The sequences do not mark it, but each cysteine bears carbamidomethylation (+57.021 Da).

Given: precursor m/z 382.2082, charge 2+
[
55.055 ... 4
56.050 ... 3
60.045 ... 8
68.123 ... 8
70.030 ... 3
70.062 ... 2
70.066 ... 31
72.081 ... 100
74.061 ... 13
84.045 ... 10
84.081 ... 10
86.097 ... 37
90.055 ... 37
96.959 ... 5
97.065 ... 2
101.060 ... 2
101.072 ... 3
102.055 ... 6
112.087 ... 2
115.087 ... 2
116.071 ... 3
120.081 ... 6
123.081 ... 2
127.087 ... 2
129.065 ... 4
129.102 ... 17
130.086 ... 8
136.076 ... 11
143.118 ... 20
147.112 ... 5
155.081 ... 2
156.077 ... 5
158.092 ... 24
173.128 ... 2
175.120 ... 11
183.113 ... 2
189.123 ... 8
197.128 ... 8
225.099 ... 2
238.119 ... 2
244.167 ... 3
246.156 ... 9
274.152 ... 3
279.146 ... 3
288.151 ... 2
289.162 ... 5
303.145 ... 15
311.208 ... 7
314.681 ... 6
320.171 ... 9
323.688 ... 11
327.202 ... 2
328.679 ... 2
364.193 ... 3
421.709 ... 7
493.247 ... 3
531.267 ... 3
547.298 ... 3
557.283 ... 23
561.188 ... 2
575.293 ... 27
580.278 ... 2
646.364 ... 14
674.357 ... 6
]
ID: YRPGTVA (moderate, 65%); else something else (very weak, 35%)
Precursor neutral mass: 762.402 Da
Peak labels: 70.066 P immonium; 72.081 V immonium; 74.061 T immonium; 90.055 y(1); 112.087 R-NH3 immonium; 127.087 int PG-CO; 136.076 Y immonium; 155.081 int PG; 189.123 y(2); 279.146 b(5)-H2O++; 288.151 b(5)++; 303.145 b(2)-NH3; 320.171 b(2); 328.679 b(6)-H2O++; 547.298 a(5); 557.283 b(5)-H2O; 575.293 b(5); 646.364 a(6); 674.357 b(6)

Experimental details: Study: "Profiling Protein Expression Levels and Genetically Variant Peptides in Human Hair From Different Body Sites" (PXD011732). organism=Homo sapiens. Enzymatic digestion was performed using trypsin. These are HCD spectra acquired on Q Exactive.